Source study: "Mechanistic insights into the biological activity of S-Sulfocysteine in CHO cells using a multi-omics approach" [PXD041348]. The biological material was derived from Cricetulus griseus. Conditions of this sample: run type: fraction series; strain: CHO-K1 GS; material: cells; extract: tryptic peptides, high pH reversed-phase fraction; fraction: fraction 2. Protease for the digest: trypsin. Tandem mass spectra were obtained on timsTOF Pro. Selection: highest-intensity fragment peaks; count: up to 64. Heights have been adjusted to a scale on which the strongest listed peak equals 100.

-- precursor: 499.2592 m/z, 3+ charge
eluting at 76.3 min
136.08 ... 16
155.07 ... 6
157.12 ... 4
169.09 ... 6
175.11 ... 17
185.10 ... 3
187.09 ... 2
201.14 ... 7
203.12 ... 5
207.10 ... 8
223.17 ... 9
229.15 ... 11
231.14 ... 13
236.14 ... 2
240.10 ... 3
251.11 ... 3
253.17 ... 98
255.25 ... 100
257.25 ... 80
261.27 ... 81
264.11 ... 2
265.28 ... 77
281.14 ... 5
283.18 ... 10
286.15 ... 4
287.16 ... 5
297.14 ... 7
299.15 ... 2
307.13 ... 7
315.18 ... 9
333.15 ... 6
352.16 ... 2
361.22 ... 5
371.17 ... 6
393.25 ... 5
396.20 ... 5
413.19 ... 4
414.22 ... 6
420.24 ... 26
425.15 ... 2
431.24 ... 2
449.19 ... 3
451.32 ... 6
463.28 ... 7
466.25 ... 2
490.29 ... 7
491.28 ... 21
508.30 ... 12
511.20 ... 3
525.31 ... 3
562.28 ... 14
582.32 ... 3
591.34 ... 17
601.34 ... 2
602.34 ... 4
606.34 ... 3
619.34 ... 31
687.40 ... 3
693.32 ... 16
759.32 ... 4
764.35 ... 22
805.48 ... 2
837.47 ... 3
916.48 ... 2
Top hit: [TMTpro]-DAQIAMMQQR 99%
PTMs: a TMTpro tag on the N-terminus
Chemical formula: C55[13C]7H107N17[15N]2O19S2
Matched intensity: 19%
Cleavages seen: 7 of 9
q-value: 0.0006
Precursor neutral mass: 1494.756 Da
Order taken from the database: Q8-R10
Fragment annotation: y3 at 431.24 | y4 at 562.28 | y5 at 693.32 | y6 at 764.35 | b1 at 420.24 | b2 at 491.28 | b3 at 619.34 | y2-17 at 286.15 | b3-18 at 601.34 | b6-18 at 916.48 | a2 at 463.28 | a3 at 591.34